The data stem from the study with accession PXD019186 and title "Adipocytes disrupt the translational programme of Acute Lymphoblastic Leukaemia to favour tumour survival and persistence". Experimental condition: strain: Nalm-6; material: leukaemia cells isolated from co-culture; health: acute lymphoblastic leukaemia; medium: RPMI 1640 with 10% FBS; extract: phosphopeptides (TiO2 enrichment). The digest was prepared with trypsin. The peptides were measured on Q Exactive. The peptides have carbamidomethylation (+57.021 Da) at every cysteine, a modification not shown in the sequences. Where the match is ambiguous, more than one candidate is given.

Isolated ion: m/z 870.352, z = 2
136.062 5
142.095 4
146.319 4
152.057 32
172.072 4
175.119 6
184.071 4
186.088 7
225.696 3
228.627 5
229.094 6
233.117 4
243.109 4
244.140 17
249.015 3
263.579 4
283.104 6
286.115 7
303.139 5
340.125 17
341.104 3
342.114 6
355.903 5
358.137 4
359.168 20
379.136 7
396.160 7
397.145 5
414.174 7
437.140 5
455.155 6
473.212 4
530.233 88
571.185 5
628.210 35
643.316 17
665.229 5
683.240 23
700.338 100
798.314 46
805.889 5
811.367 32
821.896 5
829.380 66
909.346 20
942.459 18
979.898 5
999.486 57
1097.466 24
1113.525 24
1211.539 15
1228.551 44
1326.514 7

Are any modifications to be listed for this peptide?
Yes, this peptide carries phosphorylation on S17.

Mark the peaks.
175.119: y1 | 342.114: y2 | 571.185: y4 | 628.210: y5 | 798.314: y7 | 1097.466: y10 | 1326.514: y12 | 172.072: b3 | 229.094: b4 | 286.115: b5 | 414.174: b6 | 244.140: y2-H3PO4 | 359.168: y3-H3PO4 | 473.212: y4-H3PO4 | 530.233: y5-H3PO4 | 643.316: y6-H3PO4 | 700.338: y7-H3PO4 | 829.380: y8-H3PO4 | 909.346: y8-H2O | 942.459: y9-H3PO4 | 999.486: y10-H3PO4 | 1113.525: y11-H3PO4 | 1228.551: y12-H3PO4 | 396.160: b6-H2O | 397.145: b6-NH3 | 683.240: b9-NH3 | 186.088: internal GQ | 243.109: internal GGQ | 358.137: internal QDN

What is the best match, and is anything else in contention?
GGGGGQDNGLEGLGNDS(+79.97)R
ID confidence: very high
Other candidates: nothing close